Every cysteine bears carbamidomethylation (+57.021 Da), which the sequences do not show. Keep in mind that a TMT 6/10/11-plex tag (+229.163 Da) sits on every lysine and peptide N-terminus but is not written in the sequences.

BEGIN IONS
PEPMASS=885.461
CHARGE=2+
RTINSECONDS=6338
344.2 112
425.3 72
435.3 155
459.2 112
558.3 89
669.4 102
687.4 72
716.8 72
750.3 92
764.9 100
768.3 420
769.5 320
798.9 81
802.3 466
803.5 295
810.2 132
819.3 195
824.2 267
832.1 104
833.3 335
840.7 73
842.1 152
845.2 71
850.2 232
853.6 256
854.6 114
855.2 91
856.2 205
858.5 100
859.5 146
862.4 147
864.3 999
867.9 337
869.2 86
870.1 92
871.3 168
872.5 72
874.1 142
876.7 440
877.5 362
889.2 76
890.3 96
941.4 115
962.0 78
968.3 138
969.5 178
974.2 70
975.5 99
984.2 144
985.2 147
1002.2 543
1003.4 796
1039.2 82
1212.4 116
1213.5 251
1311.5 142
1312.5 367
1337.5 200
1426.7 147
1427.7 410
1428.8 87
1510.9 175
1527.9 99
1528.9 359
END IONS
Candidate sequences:
#1 ETNLDSLPLVDTHS - 99%
PTMs: only the fixed ones; Elemental formula: C73[13C]4H125N18[15N]O28; Calculated monoisotopic mass: 1768.9046 Da; Matched intensity: 27%; From protein: Vimentin (VIM, P08670); Position in protein: 425-438; Protein's organism: Homo sapiens; Order taken from the database: E1-L4, P8-L9, H13-S14
Interpreted peaks:
b(7): 1002.2
b(5): 802.3
p-H2O^2+: 876.7
y(7): 768.3
b(5) isotope: 803.5
b(6)-H2O: 871.3
b(11): 1426.7
b(10): 1311.5
y(9): 968.3
y(4): 459.2
y(3): 344.2
b(4)-H2O: 669.4
b(12): 1527.9
y(7)-H2O: 750.3
y(5): 558.3
b(6): 889.2
b(4): 687.4

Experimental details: This one is from Homo sapiens. The sample: run type: fraction series; material: hiPSC-derived pancreatic endocrine cells and adult pancreatic islets (mixed in TMT pool); extract: basic pH reversed-phase peptide fraction. Cleavage enzyme: trypsin. The peptide ions were fragmented by CID; the mass spectrometer was Orbitrap Fusion. Expect fragment mass errors of up to 0.5 m/z.